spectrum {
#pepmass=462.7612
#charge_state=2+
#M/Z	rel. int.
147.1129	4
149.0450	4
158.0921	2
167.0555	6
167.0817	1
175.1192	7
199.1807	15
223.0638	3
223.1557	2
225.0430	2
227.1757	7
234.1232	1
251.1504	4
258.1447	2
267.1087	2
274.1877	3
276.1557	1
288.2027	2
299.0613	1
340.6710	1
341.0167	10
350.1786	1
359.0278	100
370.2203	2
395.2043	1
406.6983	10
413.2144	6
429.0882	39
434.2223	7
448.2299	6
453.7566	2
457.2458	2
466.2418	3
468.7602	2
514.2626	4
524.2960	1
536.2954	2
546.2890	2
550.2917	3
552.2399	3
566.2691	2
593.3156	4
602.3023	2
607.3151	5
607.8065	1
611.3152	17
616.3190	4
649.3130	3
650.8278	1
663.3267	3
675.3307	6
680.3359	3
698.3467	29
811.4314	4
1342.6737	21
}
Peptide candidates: {"LLSPTHEK": "firm"}
Formula: C41H69N11O13; Monoisotopic mass: 923.5076 Da; Mass error: +0.2 ppm; Matched intensity: 25%; Protein: Ubiquitin carboxyl-terminal hydrolase 10 (Usp10, P52479); Precursor neutral mass: 923.508 Da; Stretches of unproven order: none
Fragment assignments:
y6: 698.3467
y5: 611.3152
a2: 199.1807
b2: 227.1757
y3: 413.2144
y1: 147.1129
y7: 811.4314
y4: 514.2626
y6-H2O: 680.3359
prec-H2O^2: 453.7566
y2-H2O: 258.1447
y2: 276.1557
y3-H2O: 395.2043
y6-H2O^2: 340.6710

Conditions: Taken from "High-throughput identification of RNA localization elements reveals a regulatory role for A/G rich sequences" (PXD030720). Material from Mus musculus was analysed. Conditions of this sample: material: RNA pull-down eluate from differentiated neuronal cell lysate; extract: desthiobiotinylated RNA affinity purification. Digestion of the proteins employed trypsin. The mass spectrometer used for acquisition was Q Exactive HF. Charge deconvolution was applied to those fragments whose charge was readable.